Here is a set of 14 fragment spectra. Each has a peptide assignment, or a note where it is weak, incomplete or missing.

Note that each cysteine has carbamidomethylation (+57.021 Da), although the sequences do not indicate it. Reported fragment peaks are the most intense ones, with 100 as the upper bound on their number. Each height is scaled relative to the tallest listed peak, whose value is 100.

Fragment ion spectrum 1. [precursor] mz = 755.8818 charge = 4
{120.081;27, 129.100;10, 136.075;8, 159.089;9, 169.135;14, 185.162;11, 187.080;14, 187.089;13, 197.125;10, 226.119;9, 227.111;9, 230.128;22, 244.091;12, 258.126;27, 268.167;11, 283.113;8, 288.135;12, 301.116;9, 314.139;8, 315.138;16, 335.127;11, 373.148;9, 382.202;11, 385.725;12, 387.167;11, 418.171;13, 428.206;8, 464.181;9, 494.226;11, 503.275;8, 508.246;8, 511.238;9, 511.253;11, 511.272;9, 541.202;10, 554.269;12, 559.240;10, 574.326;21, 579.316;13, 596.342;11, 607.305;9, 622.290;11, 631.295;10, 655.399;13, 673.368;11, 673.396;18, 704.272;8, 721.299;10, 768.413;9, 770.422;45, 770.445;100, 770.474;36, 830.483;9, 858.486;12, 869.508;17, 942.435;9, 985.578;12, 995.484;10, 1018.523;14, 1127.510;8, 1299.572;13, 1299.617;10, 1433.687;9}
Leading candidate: AWEGNYLASKPDTPQTSGTFVPVANELK, probability 90%
Molecular formula: C136H206N34O44
Assignments: 120.08 [imm. F], 136.08 [imm. Y], 159.09 [imm. W], 230.13 [a2], 258.13 [b2], 268.17 [internal PVA], 301.12 [internal EGN], 314.14 [internal PDT], 385.73 [y7^2], 387.17 [b3], 464.18 [internal EGNY], 503.28 [y4], 511.25 [internal PVANE], 541.20 [b5-NH3], 574.33 [y5], 579.32 [y11-NH3^2], 673.37 [y13-NH3^2], 673.40 [y6], 704.27 [b6-NH3], 721.30 [b6], 770.45 [y7], 869.51 [y8], 1433.69 [b13]

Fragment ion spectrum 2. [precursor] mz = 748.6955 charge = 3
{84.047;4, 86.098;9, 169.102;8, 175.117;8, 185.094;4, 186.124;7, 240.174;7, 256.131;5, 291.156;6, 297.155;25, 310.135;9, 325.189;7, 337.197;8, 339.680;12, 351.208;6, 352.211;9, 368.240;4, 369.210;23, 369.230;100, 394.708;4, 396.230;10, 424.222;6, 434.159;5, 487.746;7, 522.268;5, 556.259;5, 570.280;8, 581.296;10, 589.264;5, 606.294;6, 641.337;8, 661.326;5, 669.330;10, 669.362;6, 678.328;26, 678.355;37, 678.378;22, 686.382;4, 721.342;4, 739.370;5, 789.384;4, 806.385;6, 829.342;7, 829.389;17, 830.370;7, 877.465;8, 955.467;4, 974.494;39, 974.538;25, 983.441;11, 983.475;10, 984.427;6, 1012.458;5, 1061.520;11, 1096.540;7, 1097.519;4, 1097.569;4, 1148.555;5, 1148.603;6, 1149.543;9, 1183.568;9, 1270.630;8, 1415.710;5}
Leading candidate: VGPAACLCPGLSSPAQPPDPPR, probability 99%
Molecular formula: C96H154N28O30S2
Assignments: 86.10 [imm. L/I], 175.12 [y1], 256.13 [internal SPA], 291.16 [y5^2], 297.16 [internal PAQ], 325.19 [b4], 339.68 [y6^2], 369.23 [y3], 394.71 [y7-H2O^2], 396.23 [b5], 522.27 [y10-H2O^2], 556.26 [b6], 581.30 [y5], 661.33 [y6-NH3], 669.33 [b7], 678.36 [y6], 789.38 [y7-NH3], 877.47 [y8], 974.49 [y9], 983.44 [b10], 1061.52 [y10], 1096.54 [b11], 1148.56 [y11], 1183.57 [b12], 1415.71 [y14]

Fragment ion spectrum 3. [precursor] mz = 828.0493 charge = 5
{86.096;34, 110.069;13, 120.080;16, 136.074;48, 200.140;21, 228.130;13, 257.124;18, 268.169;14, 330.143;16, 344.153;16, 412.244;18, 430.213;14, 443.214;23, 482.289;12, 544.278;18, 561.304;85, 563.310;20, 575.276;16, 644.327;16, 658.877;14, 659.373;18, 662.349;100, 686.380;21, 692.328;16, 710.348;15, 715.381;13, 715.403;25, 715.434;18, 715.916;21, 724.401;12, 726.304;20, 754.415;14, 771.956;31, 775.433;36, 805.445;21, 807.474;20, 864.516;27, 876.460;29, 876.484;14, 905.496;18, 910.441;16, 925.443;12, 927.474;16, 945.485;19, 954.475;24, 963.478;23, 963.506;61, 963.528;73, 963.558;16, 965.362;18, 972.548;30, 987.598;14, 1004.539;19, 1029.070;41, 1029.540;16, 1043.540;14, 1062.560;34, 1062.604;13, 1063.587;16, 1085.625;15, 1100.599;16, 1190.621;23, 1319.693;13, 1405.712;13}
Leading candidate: AKNEPVDRPPVLLIANSQNILATYLSGAQVSTITPTSTR, probability 90%
Molecular formula: C181H303N51O59
Assignments: 86.10 [imm. L/I], 136.07 [imm. Y], 200.14 [b2], 257.12 [internal GAQ], 330.14 [internal NSQ], 544.28 [y5-NH3], 561.30 [y5], 644.33 [y6-H2O], 658.88 [b12^2], 659.37 [b12^2 13C], 662.35 [y6], 686.38 [b19^3], 715.40 [b13^2], 771.96 [b14^2], 775.43 [y7], 807.47 [b15^2], 876.48 [y8], 927.47 [y18^2], 945.49 [y9-H2O], 963.51 [y9], 963.53 [b18-NH3^2], 1029.07 [b19^2], 1062.56 [y10], 1190.62 [y11], 1405.71 [y14]

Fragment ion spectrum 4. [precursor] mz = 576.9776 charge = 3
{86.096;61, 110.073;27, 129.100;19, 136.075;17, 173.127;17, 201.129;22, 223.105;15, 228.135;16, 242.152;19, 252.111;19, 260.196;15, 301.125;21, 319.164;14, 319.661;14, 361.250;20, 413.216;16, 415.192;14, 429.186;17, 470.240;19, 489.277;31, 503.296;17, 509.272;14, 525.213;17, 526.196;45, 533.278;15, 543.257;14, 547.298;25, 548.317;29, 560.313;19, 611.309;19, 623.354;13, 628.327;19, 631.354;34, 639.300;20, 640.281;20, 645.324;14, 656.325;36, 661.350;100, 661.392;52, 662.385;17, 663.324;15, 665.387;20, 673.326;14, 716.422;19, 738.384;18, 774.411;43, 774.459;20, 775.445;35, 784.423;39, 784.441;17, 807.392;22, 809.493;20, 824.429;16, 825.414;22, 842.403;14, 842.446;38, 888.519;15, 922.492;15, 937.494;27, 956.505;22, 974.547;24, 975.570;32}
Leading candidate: QYHNLVSIINGETLK, probability 99%
Molecular formula: C77H125N21O24
Assignments: 86.10 [imm. L/I], 110.07 [imm. H], 129.10 [y1-H2O], 136.08 [imm. Y], 260.20 [y2], 319.66 [b5-H2O^2], 361.25 [y3], 429.19 [b3], 525.21 [b4-H2O], 526.20 [b4-NH3], 547.30 [y5], 639.30 [b5-NH3], 656.33 [b5], 661.35 [y6], 842.40 [b7], 937.49 [b8-H2O], 974.55 [y9]

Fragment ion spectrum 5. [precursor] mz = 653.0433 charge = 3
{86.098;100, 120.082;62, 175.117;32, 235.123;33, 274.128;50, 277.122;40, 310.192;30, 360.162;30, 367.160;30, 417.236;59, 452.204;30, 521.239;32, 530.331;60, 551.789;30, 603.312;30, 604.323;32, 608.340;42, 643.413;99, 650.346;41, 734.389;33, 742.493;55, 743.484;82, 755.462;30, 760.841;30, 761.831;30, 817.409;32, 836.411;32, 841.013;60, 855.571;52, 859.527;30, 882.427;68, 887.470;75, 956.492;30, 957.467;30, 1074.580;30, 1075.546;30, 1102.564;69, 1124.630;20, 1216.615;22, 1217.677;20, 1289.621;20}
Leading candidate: FEIRPPFSQLVLLLER, probability 90%
Molecular formula: C93H149N23O23
Assignments: 86.10 [imm. L/I], 120.08 [imm. F], 175.12 [y1], 277.12 [b2], 530.33 [y4], 551.79 [b9^2], 608.34 [b10^2], 643.41 [y5], 742.49 [y6], 841.01 [y14^2], 855.57 [y7], 887.47 [b7], 956.49 [b8-H2O], 957.47 [b8-NH3], 1074.58 [a9], 1102.56 [b9]

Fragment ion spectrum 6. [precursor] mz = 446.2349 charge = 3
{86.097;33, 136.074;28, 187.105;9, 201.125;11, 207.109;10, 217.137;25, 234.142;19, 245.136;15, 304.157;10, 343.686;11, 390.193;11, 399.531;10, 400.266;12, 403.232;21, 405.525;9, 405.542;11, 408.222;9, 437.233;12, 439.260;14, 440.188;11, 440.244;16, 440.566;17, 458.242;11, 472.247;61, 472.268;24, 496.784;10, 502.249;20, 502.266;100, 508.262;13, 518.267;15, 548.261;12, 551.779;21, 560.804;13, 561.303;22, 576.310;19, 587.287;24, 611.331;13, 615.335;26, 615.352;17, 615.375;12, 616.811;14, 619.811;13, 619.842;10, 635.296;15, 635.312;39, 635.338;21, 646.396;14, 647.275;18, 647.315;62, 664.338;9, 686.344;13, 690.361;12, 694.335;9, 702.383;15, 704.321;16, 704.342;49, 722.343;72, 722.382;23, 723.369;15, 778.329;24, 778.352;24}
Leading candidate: RLSDYSIGPNSK, probability 90%
Molecular formula: C57H93N17O20
Assignments: 86.10 [imm. L/I], 136.07 [imm. Y], 234.14 [y2], 440.57 [parent-NH3^3], 472.25 [b4], 502.27 [y5], 587.29 [b11-NH3^2], 615.35 [y6], 635.31 [b5], 702.38 [y7], 704.34 [b6-H2O], 722.34 [b6]

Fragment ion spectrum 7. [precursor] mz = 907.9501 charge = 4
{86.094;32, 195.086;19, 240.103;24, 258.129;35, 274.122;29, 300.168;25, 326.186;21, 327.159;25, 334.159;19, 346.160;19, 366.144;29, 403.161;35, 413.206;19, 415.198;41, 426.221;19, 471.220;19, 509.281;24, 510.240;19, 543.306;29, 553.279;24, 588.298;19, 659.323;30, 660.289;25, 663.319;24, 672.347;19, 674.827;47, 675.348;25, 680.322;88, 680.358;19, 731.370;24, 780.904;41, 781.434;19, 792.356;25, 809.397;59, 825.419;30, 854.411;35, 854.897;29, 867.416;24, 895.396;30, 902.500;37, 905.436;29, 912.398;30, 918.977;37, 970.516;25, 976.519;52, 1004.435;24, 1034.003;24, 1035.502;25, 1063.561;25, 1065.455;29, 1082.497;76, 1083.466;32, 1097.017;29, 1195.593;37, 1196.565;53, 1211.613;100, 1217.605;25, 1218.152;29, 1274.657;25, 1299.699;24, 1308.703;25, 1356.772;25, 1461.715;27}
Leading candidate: STSVFHPELVNHIVFENNQQLLCLEGNFSQK, probability 90%
Molecular formula: C161H246N44O50S
Assignments: 86.09 [imm. L/I], 509.28 [y4], 659.32 [b6], 663.32 [y6-NH3], 674.83 [b12^2], 731.37 [b13^2], 780.90 [b14^2], 792.36 [y7-NH3], 867.42 [b8-H2O], 905.44 [y8-NH3], 918.98 [b16^2], 1065.46 [y9-NH3], 1082.50 [y9], 1195.59 [y10], 1211.61 [b11], 1217.61 [b21^2]

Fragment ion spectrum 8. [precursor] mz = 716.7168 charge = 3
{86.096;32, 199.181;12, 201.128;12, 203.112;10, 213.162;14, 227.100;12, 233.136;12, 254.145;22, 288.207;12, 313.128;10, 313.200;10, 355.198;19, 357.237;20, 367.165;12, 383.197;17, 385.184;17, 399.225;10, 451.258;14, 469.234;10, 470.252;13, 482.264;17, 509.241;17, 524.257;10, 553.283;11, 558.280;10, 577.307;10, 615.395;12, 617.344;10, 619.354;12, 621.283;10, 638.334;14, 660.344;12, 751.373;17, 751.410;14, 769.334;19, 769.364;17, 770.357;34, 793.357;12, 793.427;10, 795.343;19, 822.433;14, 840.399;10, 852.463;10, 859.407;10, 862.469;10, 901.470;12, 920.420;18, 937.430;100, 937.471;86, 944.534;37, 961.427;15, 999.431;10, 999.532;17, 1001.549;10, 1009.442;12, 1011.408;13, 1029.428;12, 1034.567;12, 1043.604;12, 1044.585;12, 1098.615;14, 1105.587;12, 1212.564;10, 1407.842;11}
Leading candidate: VLWAFPEGVVLPAPYYGNR, probability 90%
Molecular formula: C105H150N24O25
Assignments: 86.10 [imm. L/I], 213.16 [b2], 385.18 [y6^2], 469.23 [y8^2], 482.26 [internal PEGVV], 509.24 [y4], 617.34 [b5], 769.36 [y6], 840.40 [y7], 920.42 [y8-NH3], 937.47 [y8], 999.53 [b9], 1098.62 [b10]

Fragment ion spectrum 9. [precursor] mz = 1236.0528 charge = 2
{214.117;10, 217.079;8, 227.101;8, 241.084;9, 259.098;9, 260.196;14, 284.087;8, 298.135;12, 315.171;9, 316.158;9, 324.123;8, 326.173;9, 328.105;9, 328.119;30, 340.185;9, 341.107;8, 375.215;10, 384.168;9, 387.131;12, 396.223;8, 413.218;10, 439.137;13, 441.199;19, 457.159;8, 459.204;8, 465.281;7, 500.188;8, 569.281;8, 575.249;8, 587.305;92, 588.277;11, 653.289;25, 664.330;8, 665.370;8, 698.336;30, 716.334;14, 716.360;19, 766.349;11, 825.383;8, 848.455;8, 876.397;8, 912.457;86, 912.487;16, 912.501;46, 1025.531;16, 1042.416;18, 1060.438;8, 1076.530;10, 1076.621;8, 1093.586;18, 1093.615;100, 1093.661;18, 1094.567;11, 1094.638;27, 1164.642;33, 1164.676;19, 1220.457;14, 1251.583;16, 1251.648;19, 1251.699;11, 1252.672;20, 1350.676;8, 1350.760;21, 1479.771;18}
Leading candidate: LDSEEGDGAWCPEIPVEPDDLK, probability 90%
Molecular formula: C106H159N25O41S
Assignments: 260.20 [y2], 298.14 [b3-H2O], 326.17 [internal PVE], 340.19 [internal PEI], 387.13 [internal CPE], 441.20 [internal VEPD], 457.16 [internal EPDD], 587.31 [y5], 698.34 [y6-H2O], 716.33 [y6], 912.46 [y8], 1042.42 [b10-H2O], 1060.44 [b10], 1220.46 [b11], 1251.65 [y11]

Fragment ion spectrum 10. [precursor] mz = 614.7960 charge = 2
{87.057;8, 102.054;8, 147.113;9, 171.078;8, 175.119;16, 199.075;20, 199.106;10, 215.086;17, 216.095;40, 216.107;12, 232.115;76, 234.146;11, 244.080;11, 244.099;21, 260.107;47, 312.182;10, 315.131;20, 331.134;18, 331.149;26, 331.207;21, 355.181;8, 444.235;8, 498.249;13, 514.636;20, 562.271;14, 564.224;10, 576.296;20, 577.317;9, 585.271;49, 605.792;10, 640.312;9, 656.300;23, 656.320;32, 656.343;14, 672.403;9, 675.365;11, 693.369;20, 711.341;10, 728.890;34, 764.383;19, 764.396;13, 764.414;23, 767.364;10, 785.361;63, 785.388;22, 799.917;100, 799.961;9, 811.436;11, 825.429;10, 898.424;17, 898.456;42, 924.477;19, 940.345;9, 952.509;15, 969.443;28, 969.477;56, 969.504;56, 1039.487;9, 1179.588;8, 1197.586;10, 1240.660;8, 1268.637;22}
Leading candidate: CVALEASGEHR, probability 99%
Molecular formula: C49H81N17O18S
Assignments: 175.12 [y1], 232.12 [a2], 260.11 [b2], 312.18 [y2], 331.15 [b3], 444.24 [b4], 498.25 [y4], 585.27 [y5], 605.79 [parent-H2O^2], 656.32 [y6], 767.36 [y7-H2O], 785.36 [y7], 898.42 [y8], 969.48 [y9]

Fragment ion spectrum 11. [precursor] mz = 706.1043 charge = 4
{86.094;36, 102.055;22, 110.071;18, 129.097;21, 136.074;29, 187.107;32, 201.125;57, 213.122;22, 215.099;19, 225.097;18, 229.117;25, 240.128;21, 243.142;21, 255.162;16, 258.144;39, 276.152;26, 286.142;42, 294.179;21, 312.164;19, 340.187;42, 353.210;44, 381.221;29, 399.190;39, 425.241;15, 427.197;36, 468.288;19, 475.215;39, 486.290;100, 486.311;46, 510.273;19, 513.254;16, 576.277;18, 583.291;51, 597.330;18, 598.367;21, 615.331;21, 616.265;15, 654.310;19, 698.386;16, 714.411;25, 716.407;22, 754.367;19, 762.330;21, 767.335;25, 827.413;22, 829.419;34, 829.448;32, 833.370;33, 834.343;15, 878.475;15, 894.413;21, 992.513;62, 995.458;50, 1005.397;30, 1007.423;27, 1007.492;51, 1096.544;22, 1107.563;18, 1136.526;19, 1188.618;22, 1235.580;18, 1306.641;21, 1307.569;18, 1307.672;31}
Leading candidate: EVGIEFMDLYSHLVPVYDVEPLEK, probability 90%
Molecular formula: C131H197N27O40S
Assignments: 86.09 [imm. L/I], 102.06 [a1], 110.07 [imm. H], 136.07 [imm. Y], 201.13 [a2], 229.12 [b2], 258.14 [a3], 276.15 [y2], 286.14 [b3], 340.19 [internal EPL], 468.29 [y4-H2O], 475.22 [internal PVYD], 486.29 [y4], 597.33 [y5-H2O], 615.33 [y5], 714.41 [y6], 829.42 [y7], 1188.62 [y10]

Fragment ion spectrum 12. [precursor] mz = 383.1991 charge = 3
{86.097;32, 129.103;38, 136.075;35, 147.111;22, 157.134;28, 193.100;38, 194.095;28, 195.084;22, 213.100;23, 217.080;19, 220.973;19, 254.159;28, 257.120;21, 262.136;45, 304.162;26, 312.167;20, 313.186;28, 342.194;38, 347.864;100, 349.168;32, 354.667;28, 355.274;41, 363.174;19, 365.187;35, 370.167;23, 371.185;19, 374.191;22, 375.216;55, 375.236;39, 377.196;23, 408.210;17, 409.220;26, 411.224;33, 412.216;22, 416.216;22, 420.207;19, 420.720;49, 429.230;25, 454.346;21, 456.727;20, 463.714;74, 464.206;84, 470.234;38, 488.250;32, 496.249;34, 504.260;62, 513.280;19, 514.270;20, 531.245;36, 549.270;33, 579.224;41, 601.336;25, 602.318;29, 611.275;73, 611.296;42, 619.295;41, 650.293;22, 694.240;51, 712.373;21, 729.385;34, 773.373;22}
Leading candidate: KIIVDDDDSK, probability 98%
Molecular formula: C48H82N12O20
Assignments: 86.10 [imm. L/I], 129.10 [y1-H2O], 147.11 [y1], 349.17 [y3], 355.27 [b3], 377.20 [parent-H2O^3], 454.35 [b4], 464.21 [y4], 579.22 [y5], 694.24 [y6]

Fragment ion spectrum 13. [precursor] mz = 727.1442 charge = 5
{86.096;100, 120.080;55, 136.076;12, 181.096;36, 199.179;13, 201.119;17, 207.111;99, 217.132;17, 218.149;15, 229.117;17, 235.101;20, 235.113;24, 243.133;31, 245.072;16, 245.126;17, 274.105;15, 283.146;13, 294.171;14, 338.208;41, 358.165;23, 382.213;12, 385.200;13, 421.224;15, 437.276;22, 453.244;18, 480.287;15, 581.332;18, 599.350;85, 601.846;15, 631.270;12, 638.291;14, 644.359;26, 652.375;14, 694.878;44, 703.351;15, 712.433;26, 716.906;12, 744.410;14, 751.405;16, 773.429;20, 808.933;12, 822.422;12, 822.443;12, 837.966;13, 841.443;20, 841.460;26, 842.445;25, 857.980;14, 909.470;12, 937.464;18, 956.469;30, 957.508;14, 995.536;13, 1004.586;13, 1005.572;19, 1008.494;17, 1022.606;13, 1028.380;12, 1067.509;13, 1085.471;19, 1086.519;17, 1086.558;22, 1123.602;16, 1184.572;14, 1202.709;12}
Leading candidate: DGSCTVEYIPFTPGDYDVNITFGGRPIPGSPFR, probability 60%
Assignments: 86.10 [imm. L/I], 120.08 [imm. F], 136.08 [imm. Y], 245.13 [y4-NH3^2], 644.36 [y12^2], 694.88 [y13^2], 703.35 [y19^3], 751.41 [y14^2], 773.43 [y7], 857.98 [y16^2], 1123.60 [y11-NH3]

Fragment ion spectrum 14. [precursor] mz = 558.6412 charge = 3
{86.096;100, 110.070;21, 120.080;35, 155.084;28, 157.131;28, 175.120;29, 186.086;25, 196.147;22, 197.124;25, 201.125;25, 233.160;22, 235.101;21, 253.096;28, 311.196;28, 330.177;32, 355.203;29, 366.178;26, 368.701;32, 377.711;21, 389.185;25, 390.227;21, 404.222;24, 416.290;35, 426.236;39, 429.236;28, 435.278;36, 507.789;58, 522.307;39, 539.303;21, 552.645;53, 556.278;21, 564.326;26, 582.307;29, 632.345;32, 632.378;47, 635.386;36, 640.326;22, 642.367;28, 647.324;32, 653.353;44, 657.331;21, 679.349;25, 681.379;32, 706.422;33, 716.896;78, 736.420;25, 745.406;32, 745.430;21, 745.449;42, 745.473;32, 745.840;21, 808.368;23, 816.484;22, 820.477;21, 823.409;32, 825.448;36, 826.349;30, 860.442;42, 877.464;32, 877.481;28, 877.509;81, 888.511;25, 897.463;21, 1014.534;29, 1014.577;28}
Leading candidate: QLASFLHGNASLLFR, probability 98%
Molecular formula: C77H120N22O20
Assignments: 86.10 [imm. L/I], 110.07 [imm. H], 120.08 [imm. F], 175.12 [y1], 435.28 [y3], 507.79 [y9^2], 552.65 [parent-H2O^3], 564.33 [y10^2], 635.39 [y5], 642.37 [b6-H2O], 681.38 [y12^2], 706.42 [y6], 716.90 [y13^2], 820.48 [y7], 877.48 [y8], 1014.53 [y9]

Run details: Species: Homo sapiens. The enzyme used for digestion was trypsin. Spectra from TripleTOF 5600.